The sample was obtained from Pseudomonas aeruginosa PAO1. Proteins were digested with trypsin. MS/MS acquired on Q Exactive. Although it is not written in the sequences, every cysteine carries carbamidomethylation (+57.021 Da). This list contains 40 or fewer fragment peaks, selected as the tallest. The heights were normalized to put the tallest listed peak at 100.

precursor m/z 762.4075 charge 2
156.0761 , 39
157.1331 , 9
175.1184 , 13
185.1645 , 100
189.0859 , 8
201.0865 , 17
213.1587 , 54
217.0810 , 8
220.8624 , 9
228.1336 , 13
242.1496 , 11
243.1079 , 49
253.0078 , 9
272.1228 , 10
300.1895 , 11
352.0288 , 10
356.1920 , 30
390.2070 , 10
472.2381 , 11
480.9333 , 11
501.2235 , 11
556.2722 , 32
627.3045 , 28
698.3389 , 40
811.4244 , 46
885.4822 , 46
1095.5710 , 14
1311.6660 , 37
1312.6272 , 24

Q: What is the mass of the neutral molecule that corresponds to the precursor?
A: Take the m/z, subtract 1.00728, multiply what remains by 2, and you get 1522.800 Da.

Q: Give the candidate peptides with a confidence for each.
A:
1) LVSEGNILAAAELSH (confident, 99%)

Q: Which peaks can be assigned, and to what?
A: 185.1645 = a(2), 213.1587 = b(2), 243.1079 = y(2), 811.4244 = y(8), 698.3389 = y(7), 156.0761 = y(1), 1311.6660 = y(13), 556.2722 = y(5), 356.1920 = y(3), 627.3045 = y(6), 201.0865 = int. AE, 1095.5710 = y(11), 228.1336 = int. NI, 300.1895 = b(3), 272.1228 = int. AAE, 217.0810 = int. SE, 189.0859 = int. SE-CO